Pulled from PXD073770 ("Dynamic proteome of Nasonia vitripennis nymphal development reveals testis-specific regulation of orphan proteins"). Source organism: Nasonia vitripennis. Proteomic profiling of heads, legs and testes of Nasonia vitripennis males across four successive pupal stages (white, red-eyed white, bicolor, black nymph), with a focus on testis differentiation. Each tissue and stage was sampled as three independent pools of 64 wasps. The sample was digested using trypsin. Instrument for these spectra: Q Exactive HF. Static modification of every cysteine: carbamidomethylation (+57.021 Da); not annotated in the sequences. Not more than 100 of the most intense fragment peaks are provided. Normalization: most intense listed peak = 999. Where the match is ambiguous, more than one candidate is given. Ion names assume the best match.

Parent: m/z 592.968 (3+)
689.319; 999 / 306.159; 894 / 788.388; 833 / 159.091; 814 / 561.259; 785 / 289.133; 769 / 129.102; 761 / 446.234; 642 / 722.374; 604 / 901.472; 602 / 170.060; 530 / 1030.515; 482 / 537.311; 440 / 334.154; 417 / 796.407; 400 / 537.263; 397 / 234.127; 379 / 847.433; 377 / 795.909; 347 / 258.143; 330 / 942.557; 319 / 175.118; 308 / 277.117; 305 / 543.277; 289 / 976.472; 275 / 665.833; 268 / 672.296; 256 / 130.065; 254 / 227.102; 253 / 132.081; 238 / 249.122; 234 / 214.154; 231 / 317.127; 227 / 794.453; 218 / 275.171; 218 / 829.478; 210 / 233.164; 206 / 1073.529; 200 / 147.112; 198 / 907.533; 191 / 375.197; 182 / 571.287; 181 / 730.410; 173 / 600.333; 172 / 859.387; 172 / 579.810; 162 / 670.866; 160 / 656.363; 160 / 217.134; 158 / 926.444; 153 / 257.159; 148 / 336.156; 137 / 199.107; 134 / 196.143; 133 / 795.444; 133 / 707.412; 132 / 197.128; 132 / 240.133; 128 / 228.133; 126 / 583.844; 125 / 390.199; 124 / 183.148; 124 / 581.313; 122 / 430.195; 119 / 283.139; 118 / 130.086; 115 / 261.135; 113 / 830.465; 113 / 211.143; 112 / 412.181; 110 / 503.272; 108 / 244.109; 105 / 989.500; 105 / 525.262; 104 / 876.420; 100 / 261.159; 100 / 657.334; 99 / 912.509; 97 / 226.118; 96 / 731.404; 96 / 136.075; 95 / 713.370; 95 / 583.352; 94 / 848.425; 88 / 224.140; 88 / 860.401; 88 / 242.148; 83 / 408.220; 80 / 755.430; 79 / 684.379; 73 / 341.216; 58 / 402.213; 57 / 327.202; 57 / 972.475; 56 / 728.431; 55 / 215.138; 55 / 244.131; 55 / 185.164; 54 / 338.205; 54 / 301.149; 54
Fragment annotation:
175.12	y1
375.20	y3
446.23	y4
561.26	y5
689.32	y6
788.39	y7
901.47	y8
1030.52	y9
579.81	y10²⁺
665.83	y12²⁺
722.37	y13²⁺
795.91	y14²⁺
334.15	b2
876.42	b7
989.50	b8
672.30	y6-NH3
336.16	y6-H2O²⁺
713.37	y13-H2O²⁺
972.48	b8-NH3
657.33	b11-H2O²⁺
306.16	a2
848.43	a7
228.13	internal VQ
233.16	internal FL-CO
240.13	internal KE-H2O
258.14	internal KE
261.16	internal FL
301.15	internal GDK
341.22	internal IVQ
430.20	internal GDKE
159.09	Imm-W
796.41	y14²⁺+i
Rank 1: WFLGDKEIVQDAAER
Assignment confidence: very strong, 99%
PTMs: none
Formula: C80H121N21O25
Calculated mass: 1775.8842 Da
Bond coverage: 12 of 14
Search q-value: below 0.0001
Order not shown by the fragments: G4-D5, A13-E14